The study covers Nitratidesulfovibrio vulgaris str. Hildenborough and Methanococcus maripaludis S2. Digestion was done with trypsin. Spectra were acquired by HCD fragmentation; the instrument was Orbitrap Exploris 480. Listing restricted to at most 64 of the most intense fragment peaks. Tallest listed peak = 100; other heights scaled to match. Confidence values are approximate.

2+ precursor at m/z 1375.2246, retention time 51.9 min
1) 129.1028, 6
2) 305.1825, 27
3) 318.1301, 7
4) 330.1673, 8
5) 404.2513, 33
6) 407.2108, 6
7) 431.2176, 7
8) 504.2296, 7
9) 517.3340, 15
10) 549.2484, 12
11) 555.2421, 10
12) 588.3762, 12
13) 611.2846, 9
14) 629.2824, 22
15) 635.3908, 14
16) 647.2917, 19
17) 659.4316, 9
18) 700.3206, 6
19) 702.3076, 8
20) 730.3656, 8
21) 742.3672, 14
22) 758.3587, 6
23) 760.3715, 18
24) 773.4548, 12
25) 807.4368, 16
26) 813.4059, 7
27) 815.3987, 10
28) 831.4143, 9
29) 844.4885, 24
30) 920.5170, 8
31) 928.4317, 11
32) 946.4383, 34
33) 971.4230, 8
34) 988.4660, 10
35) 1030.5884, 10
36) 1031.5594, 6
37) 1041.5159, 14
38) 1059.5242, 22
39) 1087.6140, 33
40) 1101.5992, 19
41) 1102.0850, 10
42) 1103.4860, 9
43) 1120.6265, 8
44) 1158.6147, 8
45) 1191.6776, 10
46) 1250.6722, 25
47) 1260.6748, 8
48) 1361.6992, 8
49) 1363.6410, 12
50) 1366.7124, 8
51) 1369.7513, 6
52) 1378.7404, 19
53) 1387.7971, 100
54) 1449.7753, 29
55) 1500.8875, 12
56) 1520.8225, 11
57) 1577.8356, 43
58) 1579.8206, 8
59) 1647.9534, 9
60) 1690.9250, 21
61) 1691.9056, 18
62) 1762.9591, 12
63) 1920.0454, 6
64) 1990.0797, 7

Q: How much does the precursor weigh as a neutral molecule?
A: 2748.435 Da, the result of (m/z minus 1.00728) times 2.

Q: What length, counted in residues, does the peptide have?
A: The peptide is 28 residues long.

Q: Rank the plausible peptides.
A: TSELSEIADILGAAQYGSVANAAIVGTK
Confidence in the match: very high, 99%

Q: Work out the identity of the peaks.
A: y(3) +GTK 305.1825, y(4) +V 404.2513, y(5) +I 517.3340, y(6) +A 588.3762, y(8) +NA 773.4548, y(9) +A 844.4885, y(11) +SV 1030.5884, y(12) +G 1087.6140, y(13) +Y 1250.6722, y(14) +Q 1378.7404, y(15) +A 1449.7753, y(16) +A 1520.8225, y(17) +G 1577.8356, y(18) +L 1690.9250, y(21) +ADI 1990.0797, b(3) +TSE 318.1301, b(4) +L 431.2176, b(6) +SE 647.2917, b(7) +I 760.3715, b(8) +A 831.4143, b(9) +D 946.4383, b(10) +I 1059.5242, y(1)-H2O 129.1028, y(14)-NH3 1361.6992, b(6)-H2O 629.2824, b(7)-H2O 742.3672, b(8)-H2O 813.4059, b(9)-H2O 928.4317, b(10)-H2O 1041.5159, precursor-NH3²⁺ 1366.7124, internal SEL 330.1673
Apparently also in the isolation window: MVGFNPDNIDFIPVASLLGDNVFKK, 2+, precursor 1375.72. Ions: b(5) 549.2484, y(5) 635.3908, y(7) 807.4368, y(8) 920.5170, b(9) 988.4660, b(10) 1103.4860, y(11) 1191.6776, b(12) 1363.6410, y(13) 1387.7971, y(14) 1500.8875, y(15) 1647.9534